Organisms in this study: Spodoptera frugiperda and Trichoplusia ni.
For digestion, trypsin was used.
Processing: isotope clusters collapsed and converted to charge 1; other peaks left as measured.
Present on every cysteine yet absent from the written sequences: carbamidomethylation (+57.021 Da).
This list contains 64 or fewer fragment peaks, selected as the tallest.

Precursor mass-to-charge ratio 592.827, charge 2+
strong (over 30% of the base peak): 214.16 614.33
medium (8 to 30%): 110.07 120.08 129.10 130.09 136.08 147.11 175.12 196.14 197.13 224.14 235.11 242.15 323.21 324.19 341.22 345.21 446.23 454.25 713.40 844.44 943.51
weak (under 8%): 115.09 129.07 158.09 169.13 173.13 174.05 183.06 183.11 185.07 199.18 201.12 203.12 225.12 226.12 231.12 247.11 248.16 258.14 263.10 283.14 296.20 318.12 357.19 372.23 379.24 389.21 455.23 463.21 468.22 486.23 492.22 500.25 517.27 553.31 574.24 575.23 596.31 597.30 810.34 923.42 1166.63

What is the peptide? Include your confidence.
QLVMVPAGGGQK
Est. probability: 0.99

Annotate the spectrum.
129.07 -> int AG; 129.10 -> y1-H2O; 130.09 -> y1-NH3; 147.11 -> y1; 169.13 -> int VP-CO; 197.13 -> int VP; 203.12 -> int VM-CO; 214.16 -> a2; 224.14 -> b2-H2O; 225.12 -> b2-NH3; 226.12 -> int PAG; 231.12 -> int VM; 242.15 -> b2; 258.14 -> y2-NH3; 283.14 -> int PAGG; 323.21 -> b3-H2O; 324.19 -> b3-NH3; 341.22 -> b3; 389.21 -> y4; 446.23 -> y5; 454.25 -> b4-H2O; 455.23 -> b4-NH3; 468.22 -> int PAGGGQ; 500.25 -> y6-NH3; 517.27 -> y6; 553.31 -> b5-H2O; 597.30 -> y7-NH3; 614.33 -> y7; 713.40 -> y8; 844.44 -> y9; 943.51 -> y10

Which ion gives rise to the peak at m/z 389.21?
The m/z 389.21 peak is y4, meaning the last 4 residues (GGQK), charge 1+.

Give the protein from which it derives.
SFRICE_000371 (SFRICE_000371, A0A2H1WGN7, Spodoptera frugiperda), residues 229 to 240; it is shared, with other genes numbering 1.

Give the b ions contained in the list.
b2 and b3.